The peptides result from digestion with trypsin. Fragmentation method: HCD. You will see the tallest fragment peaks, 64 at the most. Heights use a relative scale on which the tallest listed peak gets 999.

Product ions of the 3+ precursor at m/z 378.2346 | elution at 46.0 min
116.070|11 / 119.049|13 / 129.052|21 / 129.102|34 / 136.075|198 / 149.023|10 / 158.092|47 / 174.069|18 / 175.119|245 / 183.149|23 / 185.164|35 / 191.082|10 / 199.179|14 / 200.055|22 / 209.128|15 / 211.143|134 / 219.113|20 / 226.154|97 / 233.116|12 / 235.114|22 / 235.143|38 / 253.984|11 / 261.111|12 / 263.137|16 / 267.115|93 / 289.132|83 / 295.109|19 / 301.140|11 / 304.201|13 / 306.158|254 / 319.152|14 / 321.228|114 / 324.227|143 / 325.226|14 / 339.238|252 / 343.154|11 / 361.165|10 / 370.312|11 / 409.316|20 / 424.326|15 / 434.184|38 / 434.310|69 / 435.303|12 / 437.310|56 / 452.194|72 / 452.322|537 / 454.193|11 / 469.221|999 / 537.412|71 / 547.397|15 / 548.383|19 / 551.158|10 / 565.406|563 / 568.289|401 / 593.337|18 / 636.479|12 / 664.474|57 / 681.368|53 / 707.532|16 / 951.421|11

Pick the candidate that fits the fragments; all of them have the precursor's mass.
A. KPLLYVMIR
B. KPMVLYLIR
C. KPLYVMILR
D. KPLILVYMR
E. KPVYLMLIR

D, which is KPLILVYMR. b and y ions matched to peaks: 5 for A, 2 for B, 3 for C, 11 for D and 3 for E.

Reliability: 0.99
Annotated peaks:
ion	m/z
y3	469.22
b5	565.41
b4	452.32
y4	568.29
y2	306.16
b3	339.24
y1	175.12
imm. Y	136.08
b6-17^2	324.23
int. PL	211.14
b3-18	321.23
b2	226.15
int. YM-28	267.12
y2-17	289.13
y3-17	452.19
a5	537.41
b4-18	434.31
b6	664.47
int. PLIL	437.31
y5	681.37
y1-17	158.09
int. VY-28	235.14
int. PL-28	183.15
y3^2	235.11
b5-17	548.38
int. YM	295.11
int. VY	263.14
b2-17	209.13
b5-18	547.40
a4	424.33
a6	636.48